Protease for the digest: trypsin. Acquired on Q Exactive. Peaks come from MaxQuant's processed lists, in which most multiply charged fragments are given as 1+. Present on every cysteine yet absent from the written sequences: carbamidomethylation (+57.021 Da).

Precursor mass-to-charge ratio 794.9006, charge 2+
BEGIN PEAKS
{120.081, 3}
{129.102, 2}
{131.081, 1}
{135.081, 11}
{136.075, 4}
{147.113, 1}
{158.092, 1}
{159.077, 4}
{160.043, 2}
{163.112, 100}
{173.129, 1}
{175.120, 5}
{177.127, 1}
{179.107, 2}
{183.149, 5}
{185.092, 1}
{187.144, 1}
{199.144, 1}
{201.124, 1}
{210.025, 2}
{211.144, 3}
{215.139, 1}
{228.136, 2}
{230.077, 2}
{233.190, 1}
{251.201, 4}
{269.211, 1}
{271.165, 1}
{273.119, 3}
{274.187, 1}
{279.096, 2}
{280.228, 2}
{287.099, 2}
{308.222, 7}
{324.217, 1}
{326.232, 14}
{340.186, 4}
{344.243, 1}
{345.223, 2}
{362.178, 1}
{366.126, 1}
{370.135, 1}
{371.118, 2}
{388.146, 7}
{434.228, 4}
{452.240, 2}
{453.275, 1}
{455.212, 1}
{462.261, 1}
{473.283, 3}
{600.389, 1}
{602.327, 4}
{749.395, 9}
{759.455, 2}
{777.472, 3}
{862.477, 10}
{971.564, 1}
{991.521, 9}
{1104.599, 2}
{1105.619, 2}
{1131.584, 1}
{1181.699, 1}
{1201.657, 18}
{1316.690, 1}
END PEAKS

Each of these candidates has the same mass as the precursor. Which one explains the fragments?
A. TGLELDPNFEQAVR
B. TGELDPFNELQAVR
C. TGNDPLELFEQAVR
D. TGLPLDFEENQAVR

Candidate C. Totals of matched b and y ions: 7 for A, 5 for B, 14 for C and 5 for D.

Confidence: firm
Fragment ions: 175.12: y1 +R; 274.19: y2 +V; 345.22: y3 +A; 473.28: y4 +Q; 602.33: y5 +E; 749.40: y6 +F; 862.48: y7 +L; 991.52: y8 +E; 1104.60: y9 +L; 1201.66: y10 +P; 1316.69: y11 +D; 159.08: b2 +TG; 273.12: b3 +N; 388.15: b4 +D; 158.09: y1-17; 370.14: b4-18; 371.12: b4-17; 131.08: a2; 287.10: internal-GND; 340.19: internal-PLE; 455.21: internal-DPLE; 120.08: immonium F